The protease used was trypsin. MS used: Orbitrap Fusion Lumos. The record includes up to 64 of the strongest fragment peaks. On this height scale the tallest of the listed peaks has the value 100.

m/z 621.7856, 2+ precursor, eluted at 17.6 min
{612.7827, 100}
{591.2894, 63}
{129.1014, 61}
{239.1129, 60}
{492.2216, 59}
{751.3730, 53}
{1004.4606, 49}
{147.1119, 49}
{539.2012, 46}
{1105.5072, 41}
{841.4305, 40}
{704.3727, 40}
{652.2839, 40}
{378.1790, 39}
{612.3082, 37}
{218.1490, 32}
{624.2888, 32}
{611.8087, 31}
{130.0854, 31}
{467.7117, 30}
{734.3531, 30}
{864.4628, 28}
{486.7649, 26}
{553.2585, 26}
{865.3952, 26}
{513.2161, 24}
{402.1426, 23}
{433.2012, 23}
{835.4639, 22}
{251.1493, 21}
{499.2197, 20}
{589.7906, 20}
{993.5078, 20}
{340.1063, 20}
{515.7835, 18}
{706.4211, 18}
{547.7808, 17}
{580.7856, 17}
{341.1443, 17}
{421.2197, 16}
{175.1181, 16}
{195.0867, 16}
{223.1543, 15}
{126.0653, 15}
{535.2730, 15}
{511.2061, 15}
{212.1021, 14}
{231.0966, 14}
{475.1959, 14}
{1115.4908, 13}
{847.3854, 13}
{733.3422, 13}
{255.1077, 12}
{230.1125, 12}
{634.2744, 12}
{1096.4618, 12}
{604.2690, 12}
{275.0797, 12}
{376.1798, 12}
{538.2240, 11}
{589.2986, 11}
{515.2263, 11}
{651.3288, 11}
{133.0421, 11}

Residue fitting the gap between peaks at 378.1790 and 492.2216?
The spacing of 114.0426 matches asparagine (N), whose residue mass is 114.0429.

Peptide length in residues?
Its length is 10 residues.

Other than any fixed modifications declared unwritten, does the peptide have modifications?
Yes, record dioxidation on M3 and carbamidomethylation on C8.

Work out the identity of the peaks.
y1 +K 147.1119 | y2 +A 218.1490 | y3 +C[Carbamidomethyl] 378.1790 | y4 +N 492.2216 | y5 +V 591.2894 | y6 +I 704.3727 | y7 +H 841.4305 | y7^2 421.2197 | y8 +M[Dioxidation] 1004.4606 | y9 +T 1105.5072 | y9^2 553.2585 | b2 +HT 239.1129 | b3 +M[Dioxidation] 402.1426 | b4 +H 539.2012 | b5 +I 652.2839 | b6^2 +V 376.1798 | b7 +N 865.3952 | b7^2 433.2012 | b8^2 +C[Carbamidomethyl] 513.2161 | b9 +A 1096.4618 | y1-H2O 129.1014 | y1-NH3 130.0854 | y4-NH3 475.1959 | b5-H2O 634.2744 | b6-H2O 733.3422 | b7-H2O 847.3854 | a4 511.2061 | a5 624.2888 | precursor-H2O^2 612.7827 | int(HI-CO) 223.1543 | int(HI) 251.1493 | int(NC[Carbamidomethyl]) 275.0797 | int(TM[Dioxidation]HI) 515.2263 | C(cam) immonium 133.0421

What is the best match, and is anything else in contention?
HTM[Dioxidation]HIVNC[Carbamidomethyl]AK, probability 0.90

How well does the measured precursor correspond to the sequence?
The error is -6.3 ppm relative to the theoretical m/z of 621.7895.

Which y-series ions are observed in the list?
y1, y2, y3, y4, y5, y6, y7, y8 and y9.

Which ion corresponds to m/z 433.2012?
The peak at m/z 433.2012 is the ion b7^2, which here means the first 7 residues (HTMHIVN), charge 2+.